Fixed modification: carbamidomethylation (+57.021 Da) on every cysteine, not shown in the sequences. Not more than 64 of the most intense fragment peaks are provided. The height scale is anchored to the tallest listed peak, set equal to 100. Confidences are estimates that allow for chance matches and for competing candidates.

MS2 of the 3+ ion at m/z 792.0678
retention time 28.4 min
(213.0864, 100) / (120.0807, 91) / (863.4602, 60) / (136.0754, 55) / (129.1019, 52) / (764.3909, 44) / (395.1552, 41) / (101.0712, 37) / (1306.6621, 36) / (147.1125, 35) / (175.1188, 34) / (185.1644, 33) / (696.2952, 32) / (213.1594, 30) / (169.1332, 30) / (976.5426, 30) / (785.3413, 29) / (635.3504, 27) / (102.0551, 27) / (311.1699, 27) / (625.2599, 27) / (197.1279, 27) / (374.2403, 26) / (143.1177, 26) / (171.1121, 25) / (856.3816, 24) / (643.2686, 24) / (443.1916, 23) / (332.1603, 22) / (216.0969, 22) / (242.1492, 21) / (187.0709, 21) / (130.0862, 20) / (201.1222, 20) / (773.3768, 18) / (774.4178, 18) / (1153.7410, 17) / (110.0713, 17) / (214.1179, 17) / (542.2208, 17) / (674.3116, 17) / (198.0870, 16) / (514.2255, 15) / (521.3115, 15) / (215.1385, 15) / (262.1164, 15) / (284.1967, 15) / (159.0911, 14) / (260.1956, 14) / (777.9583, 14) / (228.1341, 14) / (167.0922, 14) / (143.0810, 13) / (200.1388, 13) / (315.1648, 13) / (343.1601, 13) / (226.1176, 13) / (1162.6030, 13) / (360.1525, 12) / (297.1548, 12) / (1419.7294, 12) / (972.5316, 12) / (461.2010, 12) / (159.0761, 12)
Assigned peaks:
147.1125 y1 +K
260.1956 y2 +L
374.2403 y3 +N
521.3115 y4 +F
635.3504 y5 +N
764.3909 y6 +E
863.4602 y7 +V
976.5426 y8 +I
1162.6030 y10 +GE
1306.6621 y12 +GS
1419.7294 y13 +L
395.1552 b4
542.2208 b5 +F
643.2686 b6 +T
785.3413 b8 +AA
856.3816 b9 +A
129.1019 y1-H2O
130.0862 y1-NH3
262.1164 b3-H2O
625.2599 b6-H2O
696.2952 b7-H2O
514.2255 a5
214.1179 internal AAA
242.1492 internal AAV
284.1967 internal AVL
315.1648 internal TAAA
343.1601 internal VEN
360.1525 internal PDF
461.2010 internal PDFT
101.0712 imm. Q
102.0551 imm. E
120.0807 imm. F
Leading candidate: [-17.0265]-QAPDFTAAAVLGSGEIVENFNLK
ID confidence: almost certain, 99%
Molecular formula: C107H164N26O35
Intensity explained: 54%
Backbone bonds with an ion: 16 of 22
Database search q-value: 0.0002

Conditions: Enzyme: trypsin. The measurements used Q Exactive HF as the mass spectrometer and HCD for fragmentation.